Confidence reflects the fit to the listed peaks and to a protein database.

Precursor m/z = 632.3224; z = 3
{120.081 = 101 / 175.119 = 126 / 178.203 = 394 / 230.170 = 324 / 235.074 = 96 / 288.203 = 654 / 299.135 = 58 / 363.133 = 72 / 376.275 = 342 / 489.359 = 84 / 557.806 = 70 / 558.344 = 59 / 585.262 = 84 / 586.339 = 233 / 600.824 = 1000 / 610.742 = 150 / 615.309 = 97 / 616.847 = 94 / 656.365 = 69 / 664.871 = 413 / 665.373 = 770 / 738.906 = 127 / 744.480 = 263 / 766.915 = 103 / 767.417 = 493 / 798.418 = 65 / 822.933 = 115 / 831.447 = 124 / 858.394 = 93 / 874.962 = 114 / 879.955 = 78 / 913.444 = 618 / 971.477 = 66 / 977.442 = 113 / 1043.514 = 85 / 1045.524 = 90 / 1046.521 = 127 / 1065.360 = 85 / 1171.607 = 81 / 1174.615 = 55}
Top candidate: M[Oxidation]SQGFPSERDPSALK[TMT6plex]
Est. probability: 85%
Modified residues: oxidation on M1 and a TMT 6/10/11-plex tag on K15
Formula: C78[13C]4H132N21[15N]O27S
Matched intensity: 23%
Bonds covered: 6 of 14
Protein match: Eukaryotic translation initiation factor 4 gamma 3 (Eif4g3, Q80XI3)
Protein positions: 543-557
Fragment assignments:
mz,ion
120.081,F immonium
230.170,tag ion
235.074,b2
299.135,b3-CH4SO
363.133,b3
376.275,y1
489.359,y2
664.871,y10²⁺
744.480,y5
766.915,y12²⁺

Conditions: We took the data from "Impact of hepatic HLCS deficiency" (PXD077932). The biological material was derived from Mus musculus. Experimental condition: run type: fraction series; material: liver; genotype: Hlcs floxed; time: 24 h fasted; tmt mix: eGFP-injected control and iCre-injected Hlcs liver knockout; fraction: 24. Peptides were generated by digestion with trypsin. MS/MS on Orbitrap Fusion Lumos, fragmentation by HCD.